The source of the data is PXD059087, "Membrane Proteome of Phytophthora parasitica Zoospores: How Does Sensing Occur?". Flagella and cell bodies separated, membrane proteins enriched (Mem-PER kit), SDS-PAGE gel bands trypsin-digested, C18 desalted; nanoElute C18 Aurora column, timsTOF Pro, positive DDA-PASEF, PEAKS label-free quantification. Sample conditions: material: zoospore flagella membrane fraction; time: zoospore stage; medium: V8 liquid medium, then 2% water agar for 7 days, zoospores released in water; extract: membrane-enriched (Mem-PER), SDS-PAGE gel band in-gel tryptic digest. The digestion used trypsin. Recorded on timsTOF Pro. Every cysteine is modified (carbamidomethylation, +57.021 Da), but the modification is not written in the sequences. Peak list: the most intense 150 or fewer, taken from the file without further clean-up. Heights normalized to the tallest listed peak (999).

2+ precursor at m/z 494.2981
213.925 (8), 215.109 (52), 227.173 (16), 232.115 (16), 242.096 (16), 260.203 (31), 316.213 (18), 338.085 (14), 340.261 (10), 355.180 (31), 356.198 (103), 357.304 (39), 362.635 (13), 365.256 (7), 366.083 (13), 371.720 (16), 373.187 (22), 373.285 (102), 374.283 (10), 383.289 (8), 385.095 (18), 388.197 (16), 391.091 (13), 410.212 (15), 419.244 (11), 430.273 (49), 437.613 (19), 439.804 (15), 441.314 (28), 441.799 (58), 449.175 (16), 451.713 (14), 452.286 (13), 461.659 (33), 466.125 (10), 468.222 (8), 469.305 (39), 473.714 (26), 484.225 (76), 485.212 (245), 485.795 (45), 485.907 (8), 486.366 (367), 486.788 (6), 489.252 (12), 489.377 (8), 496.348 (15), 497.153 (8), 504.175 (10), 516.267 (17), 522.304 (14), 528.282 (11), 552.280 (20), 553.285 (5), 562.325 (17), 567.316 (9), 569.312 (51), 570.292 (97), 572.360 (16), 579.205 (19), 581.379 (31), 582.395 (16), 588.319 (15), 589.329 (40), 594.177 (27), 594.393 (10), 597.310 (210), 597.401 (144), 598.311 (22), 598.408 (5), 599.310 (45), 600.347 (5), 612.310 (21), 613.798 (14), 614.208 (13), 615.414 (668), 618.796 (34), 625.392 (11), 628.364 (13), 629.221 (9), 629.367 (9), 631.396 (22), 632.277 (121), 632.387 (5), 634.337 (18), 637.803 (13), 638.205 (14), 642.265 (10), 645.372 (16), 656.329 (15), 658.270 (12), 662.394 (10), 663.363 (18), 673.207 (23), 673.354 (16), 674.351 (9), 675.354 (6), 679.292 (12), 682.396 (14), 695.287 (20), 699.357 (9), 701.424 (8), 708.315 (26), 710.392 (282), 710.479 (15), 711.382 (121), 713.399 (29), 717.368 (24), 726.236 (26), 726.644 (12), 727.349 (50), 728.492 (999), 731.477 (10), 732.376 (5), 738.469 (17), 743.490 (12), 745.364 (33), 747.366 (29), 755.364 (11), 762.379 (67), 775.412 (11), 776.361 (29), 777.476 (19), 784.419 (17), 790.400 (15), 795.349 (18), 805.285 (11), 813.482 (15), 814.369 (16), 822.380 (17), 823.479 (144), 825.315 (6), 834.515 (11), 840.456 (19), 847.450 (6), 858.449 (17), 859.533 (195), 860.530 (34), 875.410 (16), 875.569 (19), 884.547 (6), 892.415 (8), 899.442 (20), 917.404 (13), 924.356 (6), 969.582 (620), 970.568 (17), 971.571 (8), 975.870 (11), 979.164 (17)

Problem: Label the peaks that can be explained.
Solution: {"728.492": "y6", "615.414": "y5", "486.366": "y4", "710.392": "b6-H2O", "485.212": "b4-NH3", "597.310": "b5-H2O", "859.533": "y7", "597.401": "y5-H2O", "823.479": "b7-H2O", "711.382": "b6-NH3", "373.285": "y3", "484.225": "b4-H2O", "430.273": "y7++", "485.795": "prec-NH3++", "469.305": "int. LELL", "860.530": "y7 13C", "355.180": "b3-H2O", "373.187": "b3", "598.311": "b5-H2O 13C", "242.096": "b2-H2O", "232.115": "a2", "710.479": "y6-H2O", "340.261": "int. LLI", "598.408": "y5-H2O 13C"}

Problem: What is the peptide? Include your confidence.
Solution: QMLELLIK
Certainty: confident, 99%

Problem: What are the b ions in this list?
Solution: b3.